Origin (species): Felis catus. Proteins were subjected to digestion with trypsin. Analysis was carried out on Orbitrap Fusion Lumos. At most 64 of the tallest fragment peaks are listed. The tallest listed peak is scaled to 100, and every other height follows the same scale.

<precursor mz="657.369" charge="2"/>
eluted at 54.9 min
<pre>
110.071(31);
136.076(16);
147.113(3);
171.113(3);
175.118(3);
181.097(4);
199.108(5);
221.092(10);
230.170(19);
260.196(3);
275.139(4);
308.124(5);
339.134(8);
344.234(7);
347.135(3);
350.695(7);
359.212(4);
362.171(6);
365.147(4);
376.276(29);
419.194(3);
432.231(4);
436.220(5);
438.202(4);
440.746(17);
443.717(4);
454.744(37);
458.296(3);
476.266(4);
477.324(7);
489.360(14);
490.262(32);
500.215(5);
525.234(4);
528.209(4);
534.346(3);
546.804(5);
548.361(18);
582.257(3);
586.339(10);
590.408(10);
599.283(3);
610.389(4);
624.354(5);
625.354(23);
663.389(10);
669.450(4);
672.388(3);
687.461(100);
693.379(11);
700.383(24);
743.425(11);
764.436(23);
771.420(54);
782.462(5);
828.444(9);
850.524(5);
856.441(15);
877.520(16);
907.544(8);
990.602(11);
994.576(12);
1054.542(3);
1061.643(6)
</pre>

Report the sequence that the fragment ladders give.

Precursor (2+) at m/z 657.369: neutral mass 1312.723 Da.

y series from the C-terminal end, starting value H2O + H+ (19.018):
y1 376.276: +357.258 = K(+229.16)
y2 489.360: +113.084 = L/I
y3 590.408: +101.048 = T
y4 687.461: +97.053 = P
y5 850.524: +163.063 = Y
y6 907.544: +57.020 = G
y7 994.576: +87.032 = S
Between the last y ion and the whole peptide (MH+): 319.15 = maybe R + Y; order not shown

Partial sequence: [319.15 Da]SGYPTLK(tmt). I and L are not distinguished.

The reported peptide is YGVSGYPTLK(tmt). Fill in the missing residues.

YGV weighs 319.153, for the gap of 319.15.
Its calculated mass is 1312.723 Da, and the precursor gives 1312.723.

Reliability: 99%
Annotated peaks: 136.076 [imm(Y)]; 221.092 [b2]; 230.170 [tag ion]; 308.124 [internal SGY]; 362.171 [internal YPT]; 376.276 [y1]; 419.194 [internal GYPT]; 489.360 [y2]; 590.408 [y3]; 669.450 [y4-H2O]; 687.461 [y4]; 850.524 [y5]; 907.544 [y6]; 994.576 [y7]